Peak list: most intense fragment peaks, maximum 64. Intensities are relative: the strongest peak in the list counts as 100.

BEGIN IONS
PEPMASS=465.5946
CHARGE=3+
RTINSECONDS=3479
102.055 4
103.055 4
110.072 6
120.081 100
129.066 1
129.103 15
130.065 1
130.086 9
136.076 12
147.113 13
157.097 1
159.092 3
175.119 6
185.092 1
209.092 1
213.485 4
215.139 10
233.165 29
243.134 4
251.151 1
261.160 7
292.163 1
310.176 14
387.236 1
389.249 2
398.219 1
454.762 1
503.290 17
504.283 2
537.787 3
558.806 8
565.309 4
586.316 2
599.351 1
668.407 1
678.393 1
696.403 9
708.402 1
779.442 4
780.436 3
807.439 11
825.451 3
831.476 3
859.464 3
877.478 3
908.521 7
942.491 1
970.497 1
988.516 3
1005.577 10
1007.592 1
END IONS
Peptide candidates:
#1 FLEPSLRLEYK	confident, 99%
Bonds covered: 6 of 10; From protein: Aspartate--tRNA ligase, cytoplasmic (DPMN_074193, A0A9D3YEV3); Location: 364-374; Neutral mass: 1393.762 Da
Fragment annotation: 120.081 is imm(F) | 233.165 is a2 | 503.290 is y8^2+ | 129.103 is y1-H2O | 310.176 is y2 | 147.113 is y1 | 136.076 is imm(Y) | 215.139 is internal LE-CO | 1005.577 is y8 | 696.403 is internal PSLRLE | 130.086 is y1-NH3 | 558.806 is y9-H2O^2+ | 908.521 is y7 | 261.160 is b2 | 243.134 is internal LE | 102.055 is imm(E) | 454.762 is y7^2+ | 157.097 is internal PS-CO | 708.402 is y5 | 185.092 is internal PS | 292.163 is y2-H2O

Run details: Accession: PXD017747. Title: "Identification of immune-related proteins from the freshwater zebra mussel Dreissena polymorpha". Sample from Dreissena polymorpha. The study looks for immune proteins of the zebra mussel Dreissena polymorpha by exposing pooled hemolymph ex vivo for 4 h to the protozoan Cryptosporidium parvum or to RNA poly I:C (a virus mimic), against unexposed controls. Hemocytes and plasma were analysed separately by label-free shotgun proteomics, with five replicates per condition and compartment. Digestion was done with trypsin. Mass spectrometer: Q Exactive HF.